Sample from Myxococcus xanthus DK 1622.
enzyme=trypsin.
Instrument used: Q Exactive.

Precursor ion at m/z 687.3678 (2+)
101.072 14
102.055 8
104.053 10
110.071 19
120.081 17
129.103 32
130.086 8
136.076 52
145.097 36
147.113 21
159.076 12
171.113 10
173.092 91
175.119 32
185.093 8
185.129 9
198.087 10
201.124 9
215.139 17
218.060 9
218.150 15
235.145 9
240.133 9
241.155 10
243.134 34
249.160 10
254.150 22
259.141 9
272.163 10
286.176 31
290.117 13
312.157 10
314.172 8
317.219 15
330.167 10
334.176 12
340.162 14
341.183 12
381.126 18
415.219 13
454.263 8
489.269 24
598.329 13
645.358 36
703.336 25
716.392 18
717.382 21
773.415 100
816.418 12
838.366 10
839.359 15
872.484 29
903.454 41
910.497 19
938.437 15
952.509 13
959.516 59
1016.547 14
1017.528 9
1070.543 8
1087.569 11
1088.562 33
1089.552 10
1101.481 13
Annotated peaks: [(147.113, "y1 +K"), (218.150, "y2 +A"), (317.219, "y3 +V"), (489.269, "y5 +GD"), (645.358, "y7 +GV"), (716.392, "y8 +A"), (773.415, "y9 +G"), (872.484, "y10 +V"), (959.516, "y11 +S"), (1088.562, "y12 +E"), (173.092, "b2 +TA"), (286.176, "b3 +L"), (415.219, "b4 +E"), (129.103, "y1-H2O"), (130.086, "y1-NH3"), (201.124, "y2-NH3"), (1070.543, "y12-H2O"), (145.097, "a2"), (171.113, "int(VA)"), (185.129, "int(AL)"), (215.139, "int(LE-CO)"), (243.134, "int(LE)"), (312.157, "int(LES-H2O)"), (314.172, "int(ALE)"), (330.167, "int(LES)"), (102.055, "immonium E")]
Possible peptides:
  TALESVGAGVGDVAK | 99%
PTMs: none | Elemental formula: C58H100N16O22 | Calculated monoisotopic mass: 1372.7198 Da | Error: +0.9 ppm | Matched intensity: 54% | Taxon: Myxococcus xanthus | Observed mass: 1372.721 Da | Order not shown by the fragments: T1-A2, G9-V10, G11-D12